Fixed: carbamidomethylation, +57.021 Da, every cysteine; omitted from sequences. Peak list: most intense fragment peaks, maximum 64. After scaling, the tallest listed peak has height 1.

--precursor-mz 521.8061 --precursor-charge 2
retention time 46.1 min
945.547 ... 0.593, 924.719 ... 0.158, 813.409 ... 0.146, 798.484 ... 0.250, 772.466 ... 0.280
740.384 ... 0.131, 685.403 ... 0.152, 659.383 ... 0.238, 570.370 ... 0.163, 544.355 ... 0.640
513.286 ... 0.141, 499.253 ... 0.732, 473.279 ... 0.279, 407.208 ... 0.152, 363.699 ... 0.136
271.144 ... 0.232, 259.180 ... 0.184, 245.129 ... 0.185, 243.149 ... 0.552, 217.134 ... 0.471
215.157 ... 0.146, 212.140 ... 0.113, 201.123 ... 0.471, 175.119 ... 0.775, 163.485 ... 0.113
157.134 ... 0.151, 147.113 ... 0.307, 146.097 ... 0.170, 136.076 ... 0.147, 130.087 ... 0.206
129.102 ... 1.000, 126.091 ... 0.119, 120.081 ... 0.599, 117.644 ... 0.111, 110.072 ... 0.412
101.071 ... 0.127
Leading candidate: none found
Observed mass: 1041.598 Da

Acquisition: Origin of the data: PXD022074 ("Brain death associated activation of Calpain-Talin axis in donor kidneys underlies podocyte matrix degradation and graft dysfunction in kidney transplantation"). Origin (species): Homo sapiens. Experimental condition: run type: fraction series; material: kidney cortex biopsy, pooled; fraction: gel slice 23. Proteolysis was carried out with trypsin. The instrument in this experiment was Q Exactive HF.